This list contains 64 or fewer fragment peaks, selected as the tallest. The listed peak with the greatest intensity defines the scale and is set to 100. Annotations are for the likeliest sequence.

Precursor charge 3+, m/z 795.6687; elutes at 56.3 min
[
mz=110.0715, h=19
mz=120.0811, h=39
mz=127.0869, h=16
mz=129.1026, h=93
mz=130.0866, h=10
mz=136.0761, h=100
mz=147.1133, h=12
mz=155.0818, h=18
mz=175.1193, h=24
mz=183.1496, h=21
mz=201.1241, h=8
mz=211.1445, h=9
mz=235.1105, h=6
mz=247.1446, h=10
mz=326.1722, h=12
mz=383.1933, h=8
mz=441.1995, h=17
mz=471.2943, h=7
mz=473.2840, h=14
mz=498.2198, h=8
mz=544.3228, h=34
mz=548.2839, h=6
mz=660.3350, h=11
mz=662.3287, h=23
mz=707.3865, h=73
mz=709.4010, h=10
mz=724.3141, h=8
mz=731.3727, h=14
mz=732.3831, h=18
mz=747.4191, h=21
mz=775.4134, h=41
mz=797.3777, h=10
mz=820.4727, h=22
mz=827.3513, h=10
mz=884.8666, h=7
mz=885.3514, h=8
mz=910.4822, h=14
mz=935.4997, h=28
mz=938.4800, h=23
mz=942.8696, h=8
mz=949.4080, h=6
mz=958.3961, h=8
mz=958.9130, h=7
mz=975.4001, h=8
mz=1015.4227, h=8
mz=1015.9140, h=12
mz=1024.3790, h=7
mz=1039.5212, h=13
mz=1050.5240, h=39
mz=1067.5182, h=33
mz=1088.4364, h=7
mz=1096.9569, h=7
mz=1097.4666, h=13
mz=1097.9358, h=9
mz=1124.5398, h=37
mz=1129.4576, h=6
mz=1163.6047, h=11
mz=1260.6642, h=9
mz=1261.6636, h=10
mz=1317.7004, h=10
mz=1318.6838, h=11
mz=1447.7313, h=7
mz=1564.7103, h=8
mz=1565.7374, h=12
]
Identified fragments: no ion series assigned
ID: no reliable match

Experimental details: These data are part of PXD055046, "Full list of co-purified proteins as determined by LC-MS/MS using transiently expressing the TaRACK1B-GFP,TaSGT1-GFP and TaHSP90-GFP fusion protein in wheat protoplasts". This sample is of Triticum aestivum origin. GFP-tagged wheat proteins TaRACK1B, TaSGT1 and TaHSP90 were transiently expressed in wheat protoplasts and immunoprecipitated to identify their co-purifying interacting proteins by LC-MS/MS. Each run holds the pull-down of one bait protein. The sample: material: protoplasts; genotype: transient expression of TaSGT1-GFP; treatment: bait TaSGT1-GFP; time: 16 h after transfection; extract: immunoprecipitation eluate. Protease used: trypsin. The method of fragmentation was HCD.